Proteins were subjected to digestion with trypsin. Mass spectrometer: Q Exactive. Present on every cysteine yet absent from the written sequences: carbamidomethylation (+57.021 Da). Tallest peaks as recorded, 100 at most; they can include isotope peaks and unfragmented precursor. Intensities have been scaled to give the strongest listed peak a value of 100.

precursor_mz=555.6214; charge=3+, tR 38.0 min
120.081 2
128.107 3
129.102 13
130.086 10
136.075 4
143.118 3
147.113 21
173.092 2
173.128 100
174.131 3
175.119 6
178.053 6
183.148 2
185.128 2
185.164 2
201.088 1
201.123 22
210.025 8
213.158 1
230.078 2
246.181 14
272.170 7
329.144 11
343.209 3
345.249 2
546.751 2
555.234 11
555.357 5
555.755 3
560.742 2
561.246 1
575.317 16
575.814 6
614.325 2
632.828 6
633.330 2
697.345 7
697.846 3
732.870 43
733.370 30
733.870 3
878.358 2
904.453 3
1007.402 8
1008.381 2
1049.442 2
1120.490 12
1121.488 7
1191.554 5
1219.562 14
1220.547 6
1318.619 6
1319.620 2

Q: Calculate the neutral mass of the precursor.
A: Taking the proton mass 1.00728 off the m/z and then multiplying by 3 gives 1663.842 Da.

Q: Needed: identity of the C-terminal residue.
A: The residue is lysine (K).

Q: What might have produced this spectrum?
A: SLAEDYRQDELVVK
Reliability: 99%
Competing matches: none

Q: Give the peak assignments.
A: [(129.102, "y1-H2O+"), (130.086, "y1-NH3+"), (136.075, "imm(Y)"), (147.113, "y1+"), (173.092, "int AE-CO"), (173.128, "y3++"), (185.128, "int LA"), (185.164, "int LV-CO"), (201.088, "int AE"), (201.123, "b2+"), (213.158, "int LV"), (246.181, "y2+"), (345.249, "y3+"), (575.317, "y9++"), (575.814, "y9++ iso1"), (632.828, "y10++"), (633.330, "y10++ iso1"), (697.345, "y11++"), (697.846, "y11++ iso1"), (732.870, "y12++"), (733.370, "y12++ iso1"), (733.870, "y12++ iso2")]

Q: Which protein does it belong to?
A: Fused isobutyryl-CoA mutase (icmF, A0A9R0NUS2), residues 502 to 515.

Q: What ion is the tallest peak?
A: The ion y3++ accounts for m/z 173.128: the last 3 residues (VVK), charge 2+.

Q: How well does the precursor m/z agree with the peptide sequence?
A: Theory gives m/z 555.6212; the error is then +0.4 ppm.